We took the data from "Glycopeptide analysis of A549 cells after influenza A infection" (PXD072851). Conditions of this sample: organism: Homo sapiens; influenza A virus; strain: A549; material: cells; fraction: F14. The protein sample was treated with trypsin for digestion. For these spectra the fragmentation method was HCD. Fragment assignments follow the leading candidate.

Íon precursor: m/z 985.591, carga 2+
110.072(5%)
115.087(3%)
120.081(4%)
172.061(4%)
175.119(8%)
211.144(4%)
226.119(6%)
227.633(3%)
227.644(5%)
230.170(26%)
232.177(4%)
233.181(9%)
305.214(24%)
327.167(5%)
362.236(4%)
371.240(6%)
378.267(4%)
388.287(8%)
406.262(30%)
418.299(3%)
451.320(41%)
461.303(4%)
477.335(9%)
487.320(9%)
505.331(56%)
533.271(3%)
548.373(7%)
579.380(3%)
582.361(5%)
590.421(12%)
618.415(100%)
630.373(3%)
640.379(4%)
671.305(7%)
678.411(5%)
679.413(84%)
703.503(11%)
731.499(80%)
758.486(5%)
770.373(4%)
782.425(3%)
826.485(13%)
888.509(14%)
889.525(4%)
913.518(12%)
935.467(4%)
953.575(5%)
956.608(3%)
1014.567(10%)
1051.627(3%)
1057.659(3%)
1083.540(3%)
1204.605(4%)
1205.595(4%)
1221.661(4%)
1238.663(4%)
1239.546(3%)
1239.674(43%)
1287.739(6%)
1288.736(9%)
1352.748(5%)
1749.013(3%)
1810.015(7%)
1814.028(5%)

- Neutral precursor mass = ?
  Subtract 1.00728 from the m/z and multiply the result by 2: 1969.167 Da.

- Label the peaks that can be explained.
  451.320 = y1 | 582.361 = y2 | 679.413 = y3 | 826.485 = y4 | 913.518 = y5 | 1014.567 = y6 | 1239.674 = y8 | 1352.748 = y9 | 406.262 = b1 | 505.331 = b2 | 618.415 = b3 | 731.499 = b4 | 956.608 = b6 | 1057.659 = b7 | 1221.661 = y8-H2O | 487.320 = b2-H2O | 378.267 = a1 | 477.335 = a2 | 590.421 = a3 | 703.503 = a4 | 211.144 = internal LP | 226.119 = internal PQ | 327.167 = internal PQT | 120.081 = F immonium | 305.214 = whole tag

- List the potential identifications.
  {"(+304.21)-TVLLPQTSFPMK(+304.21)": "99%"}